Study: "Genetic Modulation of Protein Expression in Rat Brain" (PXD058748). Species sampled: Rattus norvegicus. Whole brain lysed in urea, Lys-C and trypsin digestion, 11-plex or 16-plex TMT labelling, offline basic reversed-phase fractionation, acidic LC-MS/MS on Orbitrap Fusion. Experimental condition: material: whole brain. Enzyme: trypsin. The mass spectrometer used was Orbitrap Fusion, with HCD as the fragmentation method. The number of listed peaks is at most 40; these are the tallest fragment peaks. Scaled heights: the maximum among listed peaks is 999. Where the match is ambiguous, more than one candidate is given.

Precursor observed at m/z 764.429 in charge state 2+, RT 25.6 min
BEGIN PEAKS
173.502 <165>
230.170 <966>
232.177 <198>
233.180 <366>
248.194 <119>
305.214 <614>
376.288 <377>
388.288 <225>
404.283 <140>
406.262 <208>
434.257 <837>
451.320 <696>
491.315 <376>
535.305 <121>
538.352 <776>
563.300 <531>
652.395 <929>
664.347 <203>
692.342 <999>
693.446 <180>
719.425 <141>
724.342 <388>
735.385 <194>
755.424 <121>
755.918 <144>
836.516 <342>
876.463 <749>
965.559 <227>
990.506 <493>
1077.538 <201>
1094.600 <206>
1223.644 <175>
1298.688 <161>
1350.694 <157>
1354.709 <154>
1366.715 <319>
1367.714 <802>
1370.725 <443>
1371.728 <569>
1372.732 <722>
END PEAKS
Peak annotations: {"451.320": "y1+", "538.352": "y2+", "652.395": "y3+", "836.516": "y5+", "965.559": "y6+", "1094.600": "y7+", "434.257": "b1+", "563.300": "b2+", "692.342": "b3+", "876.463": "b5+", "990.506": "b6+", "1077.538": "b7+", "406.262": "a1+", "535.305": "a2+", "664.347": "a3+", "755.424": "p-H2O++", "755.918": "p-NH3++", "305.214": "tag ion"}
Putative peptide: [+304.2071]-EEEALNSK[+304.2071]
Estimated probability: 0.98
Chemical formula: C53[13C]14H112N12[15N]4O23 | Backbone bonds with an ion: 6 of 7 | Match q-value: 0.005 | Protein match: CST complex subunit STN1 (Stn1, Q6AYD2) | Protein positions: 199-206 | Organism: Rattus norvegicus | Measured neutral mass: 1526.843 Da